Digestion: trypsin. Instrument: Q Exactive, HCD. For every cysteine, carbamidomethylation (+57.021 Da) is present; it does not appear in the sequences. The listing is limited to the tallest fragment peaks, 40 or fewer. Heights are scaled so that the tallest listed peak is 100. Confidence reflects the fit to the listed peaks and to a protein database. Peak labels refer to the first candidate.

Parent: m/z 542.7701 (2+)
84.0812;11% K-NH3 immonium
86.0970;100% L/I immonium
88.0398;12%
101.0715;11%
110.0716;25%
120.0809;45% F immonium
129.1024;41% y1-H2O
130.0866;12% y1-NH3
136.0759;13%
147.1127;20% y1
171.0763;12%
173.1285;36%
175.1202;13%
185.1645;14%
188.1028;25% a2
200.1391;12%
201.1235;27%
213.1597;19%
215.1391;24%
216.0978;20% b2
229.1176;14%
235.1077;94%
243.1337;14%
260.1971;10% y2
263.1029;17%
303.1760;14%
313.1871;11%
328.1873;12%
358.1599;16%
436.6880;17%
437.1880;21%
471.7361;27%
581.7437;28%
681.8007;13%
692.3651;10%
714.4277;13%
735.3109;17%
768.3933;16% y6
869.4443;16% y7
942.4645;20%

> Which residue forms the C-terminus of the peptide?
Lysine [K].

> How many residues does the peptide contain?
Residues: 9.

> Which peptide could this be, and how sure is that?
NTTFETMIK
Conf.: firm

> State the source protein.
Fatty acid synthase (PSYICH_LOCUS3221, A0A9P0G9W7), residues 1558 to 1566.

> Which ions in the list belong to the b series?
b2.

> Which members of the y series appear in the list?
y1, y2, y6 and y7.

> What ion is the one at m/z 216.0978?
The ion observed at m/z 216.0978 is b2. It represents the first 2 residues (NT), charge 1+.